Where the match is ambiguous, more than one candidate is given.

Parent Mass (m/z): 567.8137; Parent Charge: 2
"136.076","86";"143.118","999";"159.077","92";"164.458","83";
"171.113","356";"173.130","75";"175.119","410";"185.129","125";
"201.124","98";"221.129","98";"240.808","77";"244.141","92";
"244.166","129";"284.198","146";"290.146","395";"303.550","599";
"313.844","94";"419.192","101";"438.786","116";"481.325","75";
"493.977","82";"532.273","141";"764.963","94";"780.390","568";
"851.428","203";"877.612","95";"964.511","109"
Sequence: GILATFLEN[Deamidated]R, 99%
Modifications: deamidation on N9
Theoretical neutral mass: 1133.6081 Da
Bonds covered: 7 of 9
Precursor neutral mass: 1133.613 Da
Fragment annotation: a2 at 143.118, b2 at 171.113, y1 at 175.119, LA internal at 185.129, b3 at 284.198, y2 at 290.146, y3 at 419.192, y4 at 532.273, y6 at 780.390, y7 at 851.428, y8 at 964.511

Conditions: Sample source (organism): Equus caballus. Conditions of this sample: material: dentin. The peptides come from proteins digested with trypsin. Source instrument: Q Exactive HF.